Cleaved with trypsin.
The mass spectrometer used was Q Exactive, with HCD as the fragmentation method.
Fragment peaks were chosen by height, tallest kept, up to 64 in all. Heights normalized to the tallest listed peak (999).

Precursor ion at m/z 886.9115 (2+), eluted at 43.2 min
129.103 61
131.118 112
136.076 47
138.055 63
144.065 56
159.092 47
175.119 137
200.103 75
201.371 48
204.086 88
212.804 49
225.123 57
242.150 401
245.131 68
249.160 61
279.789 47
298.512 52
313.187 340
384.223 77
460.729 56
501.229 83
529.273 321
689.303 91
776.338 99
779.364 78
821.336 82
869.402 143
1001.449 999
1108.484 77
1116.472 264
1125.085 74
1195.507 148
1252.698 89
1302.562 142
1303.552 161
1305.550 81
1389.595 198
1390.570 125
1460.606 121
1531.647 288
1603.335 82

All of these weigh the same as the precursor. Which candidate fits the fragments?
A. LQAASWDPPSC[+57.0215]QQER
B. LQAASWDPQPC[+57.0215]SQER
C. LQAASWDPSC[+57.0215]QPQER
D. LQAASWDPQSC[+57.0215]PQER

Final answer: D, LQAASWDPQSC[+57.0215]PQER.

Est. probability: 99%
Labelled peaks:
159.092: immonium W
175.119: y1
200.103: int QA
225.123: b2-NH3
242.150: b2
313.187: b3
384.223: b4
501.229: y8²⁺
529.273: y4
689.303: y5
776.338: y6
869.402: b8
1001.449: y8
1116.472: y9
1302.562: y10
1389.595: y11
1460.606: y12
1531.647: y13